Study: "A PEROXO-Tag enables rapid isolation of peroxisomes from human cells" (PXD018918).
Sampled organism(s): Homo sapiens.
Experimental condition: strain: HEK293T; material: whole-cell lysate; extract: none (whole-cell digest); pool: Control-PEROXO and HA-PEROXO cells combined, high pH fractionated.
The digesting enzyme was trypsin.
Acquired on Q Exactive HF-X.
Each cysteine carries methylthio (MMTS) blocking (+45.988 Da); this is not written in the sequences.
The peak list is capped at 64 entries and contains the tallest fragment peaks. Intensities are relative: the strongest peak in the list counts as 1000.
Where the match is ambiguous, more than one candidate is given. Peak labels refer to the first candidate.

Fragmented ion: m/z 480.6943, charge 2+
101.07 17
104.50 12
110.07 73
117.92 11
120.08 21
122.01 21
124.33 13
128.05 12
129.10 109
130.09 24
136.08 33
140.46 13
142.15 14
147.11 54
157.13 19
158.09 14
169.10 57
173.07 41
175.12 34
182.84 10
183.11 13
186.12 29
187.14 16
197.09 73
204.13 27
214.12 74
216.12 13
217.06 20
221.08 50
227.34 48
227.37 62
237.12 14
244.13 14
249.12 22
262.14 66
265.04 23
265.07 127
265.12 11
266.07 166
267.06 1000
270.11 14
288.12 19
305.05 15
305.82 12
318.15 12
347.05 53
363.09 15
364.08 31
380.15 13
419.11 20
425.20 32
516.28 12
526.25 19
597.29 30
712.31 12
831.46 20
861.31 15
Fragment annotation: 147.11 [y1], 262.14 [y2], 425.20 [y3], 526.25 [y4], 597.29 [y5], 712.31 [y6], 861.31 [y7], 129.10 [y1-H2O], 130.09 [y1-NH3], 244.13 [y2-H2O], 221.08 [a2], 136.08 [Y immonium]
Proposed sequence: VCDATYDK - very likely, 90%
PTMs: only the fixed ones
Elemental formula: C39H61N9O15S2
Monoisotopic mass: 959.3729 Da
Error: +1.2 ppm
Matched intensity: 16%
Backbone bonds with an ion: 7 of 7
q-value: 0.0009
From protein: Protein tyrosine phosphatase type IVA 2 (PTP4A2, Q12974)
Residues: 45-52